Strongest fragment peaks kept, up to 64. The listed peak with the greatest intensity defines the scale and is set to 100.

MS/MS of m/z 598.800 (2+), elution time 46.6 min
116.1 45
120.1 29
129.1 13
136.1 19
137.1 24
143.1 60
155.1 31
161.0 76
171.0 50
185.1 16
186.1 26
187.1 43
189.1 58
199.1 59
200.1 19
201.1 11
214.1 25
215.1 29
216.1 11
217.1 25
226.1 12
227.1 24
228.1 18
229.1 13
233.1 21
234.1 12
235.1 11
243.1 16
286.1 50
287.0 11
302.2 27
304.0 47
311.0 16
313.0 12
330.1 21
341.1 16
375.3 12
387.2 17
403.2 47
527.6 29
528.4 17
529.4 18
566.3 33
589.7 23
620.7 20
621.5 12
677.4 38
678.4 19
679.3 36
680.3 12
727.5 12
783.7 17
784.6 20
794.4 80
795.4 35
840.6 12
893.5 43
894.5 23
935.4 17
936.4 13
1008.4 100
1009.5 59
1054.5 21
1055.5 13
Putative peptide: STDVDLYTFK[+8.0142]
Est. probability: 0.99
Close rivals: -
Modified residues: a heavy SILAC label on K10
Formula: C48[13C]6H81N9[15N]2O19
Matched intensity: 51%
Bonds covered: 8 of 9
Peak annotations:
120.1 immonium F
136.1 immonium Y
137.1 y1-H2O
155.1 y1
161.0 a2
171.0 b2-H2O
189.1 b2
286.1 b3-H2O
302.2 y2
304.0 b3
375.3 a4
403.2 y3
566.3 y4
589.7 prec-H2O++
679.3 y5
680.3 y5 13C
794.4 y6
795.4 y6 13C
893.5 y7
894.5 y7 13C
1008.4 y8
1009.5 y8 13C

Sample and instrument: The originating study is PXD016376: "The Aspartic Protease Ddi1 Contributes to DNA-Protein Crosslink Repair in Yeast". Species of origin: Saccharomyces cerevisiae. The sample: material: chromatin fraction. Proteolysis: trypsin. Setup: Orbitrap Fusion, HCD. MS2 resolution: low (0.5 m/z tolerance).